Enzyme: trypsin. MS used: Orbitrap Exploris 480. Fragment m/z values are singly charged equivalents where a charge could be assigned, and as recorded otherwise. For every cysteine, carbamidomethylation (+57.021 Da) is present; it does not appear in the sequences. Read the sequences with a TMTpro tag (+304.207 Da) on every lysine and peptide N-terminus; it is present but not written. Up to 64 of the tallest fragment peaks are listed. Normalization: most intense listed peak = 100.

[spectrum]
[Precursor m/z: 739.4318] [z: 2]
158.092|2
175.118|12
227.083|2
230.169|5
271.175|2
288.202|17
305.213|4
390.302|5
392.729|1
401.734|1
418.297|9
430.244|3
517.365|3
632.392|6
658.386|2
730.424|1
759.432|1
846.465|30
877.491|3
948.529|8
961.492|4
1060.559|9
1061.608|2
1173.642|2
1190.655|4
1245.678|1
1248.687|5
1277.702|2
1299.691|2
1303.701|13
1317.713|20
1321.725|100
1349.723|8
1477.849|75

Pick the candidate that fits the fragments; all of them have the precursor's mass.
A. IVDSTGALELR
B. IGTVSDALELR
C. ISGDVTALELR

A: IVDSTGALELR. Per candidate, the matched b and y ions number 14 for A, 8 for B and 8 for C.

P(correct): 99%
Peaks accounted for:
  158.092 y1-NH3+
  175.118 y1+
  271.175 y2-NH3+
  288.202 y2+
  305.213 intact tag
  390.302 a1+
  418.297 b1+
  517.365 b2+
  632.392 b3+
  658.386 y6+
  730.424 p-H2O++
  759.432 y7+
  846.465 y8+
  877.491 b6+
  948.529 b7+
  961.492 y9+
  1060.559 y10+
  1061.608 b8+
  1190.655 b9+
  1477.849 p+